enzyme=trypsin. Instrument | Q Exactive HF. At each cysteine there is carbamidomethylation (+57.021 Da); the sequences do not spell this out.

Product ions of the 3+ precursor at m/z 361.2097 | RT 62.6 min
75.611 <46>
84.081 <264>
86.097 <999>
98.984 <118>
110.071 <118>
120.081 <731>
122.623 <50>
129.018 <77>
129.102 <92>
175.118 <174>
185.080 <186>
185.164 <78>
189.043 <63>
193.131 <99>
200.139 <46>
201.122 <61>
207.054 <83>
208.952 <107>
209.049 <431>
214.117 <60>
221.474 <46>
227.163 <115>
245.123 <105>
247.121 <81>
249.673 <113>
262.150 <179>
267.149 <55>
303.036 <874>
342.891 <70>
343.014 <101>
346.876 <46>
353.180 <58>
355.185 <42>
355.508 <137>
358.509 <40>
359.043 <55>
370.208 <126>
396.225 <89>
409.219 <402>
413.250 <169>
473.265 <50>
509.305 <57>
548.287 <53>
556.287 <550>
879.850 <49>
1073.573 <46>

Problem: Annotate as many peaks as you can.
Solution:
86.097  immonium L/I
120.081  immonium F
556.287  y4
409.219  y3
84.081  immonium K-NH3
262.150  y2
175.118  y1
413.250  b4
245.123  y2-NH3
396.225  b4-NH3
214.117  int. NV
509.305  b5-NH3
200.139  b2

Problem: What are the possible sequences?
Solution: AKNVLFFSR (prob. 0.99)